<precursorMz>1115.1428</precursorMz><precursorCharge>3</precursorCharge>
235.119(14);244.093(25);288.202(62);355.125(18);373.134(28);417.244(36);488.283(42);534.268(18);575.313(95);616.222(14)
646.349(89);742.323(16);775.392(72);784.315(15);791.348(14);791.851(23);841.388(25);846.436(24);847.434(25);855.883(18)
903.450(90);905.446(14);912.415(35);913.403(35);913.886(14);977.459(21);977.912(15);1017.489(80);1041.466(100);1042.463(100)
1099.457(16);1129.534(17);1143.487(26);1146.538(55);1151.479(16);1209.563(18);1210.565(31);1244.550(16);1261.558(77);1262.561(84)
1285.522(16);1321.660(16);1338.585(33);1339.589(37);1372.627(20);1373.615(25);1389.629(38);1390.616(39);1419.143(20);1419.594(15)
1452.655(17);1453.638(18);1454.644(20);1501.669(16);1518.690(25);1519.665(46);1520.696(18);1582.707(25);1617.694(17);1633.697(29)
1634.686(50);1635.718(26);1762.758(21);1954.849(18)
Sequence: TAM[Oxidation]STPHVAEPAENEQDEQDENGAEASAELR selected as M+1 (prob. 0.80) or TAM[Oxidation]STPHVAEPAENEQ[Deamidated]DEQDENGAEASAELR (prob. 0.05)
Measured neutral mass: 3342.407 Da (M+1 peak)
Peak identities under the best match: 235.12 int(PH); 244.09 int(EN); 288.20 y2; 355.13 int(ENE-H2O); 373.13 int(ENE); 417.24 y3; 488.28 y4; 534.27 int(PHVAE); 575.31 y5; 646.35 y6; 742.32 b7; 775.39 y7; 791.35 b15++; 791.85 b15++ isotope; 841.39 b8; 846.44 y8; 847.43 y8 isotope; 903.45 y9; 912.42 b9; 1017.49 y10; 1041.47 b10; 1042.46 b10 isotope; 1129.53 y11-NH3; 1146.54 y11; 1151.48 y21++; 1209.56 b12; 1210.57 b12 isotope; 1244.55 y12-NH3; 1261.56 y12; 1262.56 y12 isotope; 1338.59 b13; 1339.59 b13 isotope; 1389.63 y13; 1419.59 b27-NH3++; 1452.66 b14; 1501.67 y14-NH3; 1518.69 y14; 1633.70 y15

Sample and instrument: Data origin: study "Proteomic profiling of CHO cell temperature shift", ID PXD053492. Sample from Cricetulus griseus. For digestion, trypsin was used. Precursors were fragmented using HCD; instrument: Orbitrap Eclipse.